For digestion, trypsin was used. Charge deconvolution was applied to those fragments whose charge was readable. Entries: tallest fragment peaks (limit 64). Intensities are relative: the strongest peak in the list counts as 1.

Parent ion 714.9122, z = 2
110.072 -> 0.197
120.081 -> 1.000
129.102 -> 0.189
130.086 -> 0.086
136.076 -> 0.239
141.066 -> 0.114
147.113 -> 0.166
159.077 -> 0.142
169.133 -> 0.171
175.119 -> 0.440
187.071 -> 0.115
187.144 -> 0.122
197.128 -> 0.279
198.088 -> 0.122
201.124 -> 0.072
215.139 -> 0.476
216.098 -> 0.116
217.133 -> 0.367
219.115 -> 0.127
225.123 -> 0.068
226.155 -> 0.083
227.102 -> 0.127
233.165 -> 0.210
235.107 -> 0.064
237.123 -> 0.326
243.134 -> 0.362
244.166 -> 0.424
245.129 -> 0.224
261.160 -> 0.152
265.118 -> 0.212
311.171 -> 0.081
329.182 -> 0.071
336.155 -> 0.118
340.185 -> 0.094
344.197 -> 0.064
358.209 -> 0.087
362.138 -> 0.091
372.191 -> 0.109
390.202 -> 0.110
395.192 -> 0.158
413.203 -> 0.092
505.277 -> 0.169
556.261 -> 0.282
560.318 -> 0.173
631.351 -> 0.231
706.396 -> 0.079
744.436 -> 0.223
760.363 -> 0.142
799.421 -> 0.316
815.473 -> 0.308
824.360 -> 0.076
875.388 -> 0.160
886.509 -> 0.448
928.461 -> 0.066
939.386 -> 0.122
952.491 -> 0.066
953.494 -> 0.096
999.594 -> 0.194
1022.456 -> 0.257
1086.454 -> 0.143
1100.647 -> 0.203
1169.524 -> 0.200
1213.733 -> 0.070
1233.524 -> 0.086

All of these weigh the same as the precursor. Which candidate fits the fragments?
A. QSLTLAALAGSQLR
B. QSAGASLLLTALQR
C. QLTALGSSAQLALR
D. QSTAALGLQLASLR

(A)
b and y ions matched to peaks: 11 for A, 3 for B, 1 for C and 3 for D.

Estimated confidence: almost certain
Peak identities: 175.119 -> y1 | 198.088 -> b2-H2O | 216.098 -> b2 | 311.171 -> b3-H2O | 329.182 -> b3 | 413.203 -> b4-NH3 | 560.318 -> y5 | 631.351 -> y6 | 706.396 -> prec-NH3(2+) | 744.436 -> y7 | 815.473 -> y8 | 886.509 -> y9 | 999.594 -> y10 | 1100.647 -> y11 | 1213.733 -> y12